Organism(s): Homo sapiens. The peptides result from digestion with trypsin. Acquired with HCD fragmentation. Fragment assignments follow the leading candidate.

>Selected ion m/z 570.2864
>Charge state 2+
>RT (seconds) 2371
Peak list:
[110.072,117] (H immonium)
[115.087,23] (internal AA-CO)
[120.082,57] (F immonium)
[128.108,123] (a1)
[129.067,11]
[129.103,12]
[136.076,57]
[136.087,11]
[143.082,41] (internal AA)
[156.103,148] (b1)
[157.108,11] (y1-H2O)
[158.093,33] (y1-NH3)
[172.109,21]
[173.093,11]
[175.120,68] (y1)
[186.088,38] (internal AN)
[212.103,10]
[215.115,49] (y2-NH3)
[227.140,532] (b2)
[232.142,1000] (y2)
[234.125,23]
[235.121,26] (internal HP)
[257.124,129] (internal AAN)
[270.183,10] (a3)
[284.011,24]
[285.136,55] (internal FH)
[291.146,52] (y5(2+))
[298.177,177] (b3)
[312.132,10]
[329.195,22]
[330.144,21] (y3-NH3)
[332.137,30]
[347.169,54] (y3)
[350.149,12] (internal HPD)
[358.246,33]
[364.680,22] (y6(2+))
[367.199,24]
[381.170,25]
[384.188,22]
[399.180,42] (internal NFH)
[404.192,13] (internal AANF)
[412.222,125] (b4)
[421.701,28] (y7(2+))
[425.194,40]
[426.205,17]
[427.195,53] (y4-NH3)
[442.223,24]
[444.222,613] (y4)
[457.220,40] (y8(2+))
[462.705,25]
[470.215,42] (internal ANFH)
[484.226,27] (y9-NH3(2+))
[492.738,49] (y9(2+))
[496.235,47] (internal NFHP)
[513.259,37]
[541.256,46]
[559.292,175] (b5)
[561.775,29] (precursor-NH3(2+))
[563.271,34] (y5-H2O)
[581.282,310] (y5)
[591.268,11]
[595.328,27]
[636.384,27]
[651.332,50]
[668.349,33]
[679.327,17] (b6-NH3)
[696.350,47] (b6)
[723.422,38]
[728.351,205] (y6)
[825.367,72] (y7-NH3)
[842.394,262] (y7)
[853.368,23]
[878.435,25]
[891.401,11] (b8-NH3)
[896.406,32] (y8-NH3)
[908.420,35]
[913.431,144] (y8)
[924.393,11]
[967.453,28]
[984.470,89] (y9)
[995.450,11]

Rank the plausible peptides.
(ac)-LAANFHPDGR - 0.99

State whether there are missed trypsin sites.
There are none.

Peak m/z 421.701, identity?
The peak at m/z 421.701 is assigned to y7(2+), which represents the last 7 residues (NFHPDGR), charge 2+.

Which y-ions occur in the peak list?
y1, y2, y3, y4, y5, y6, y7, y8 and y9.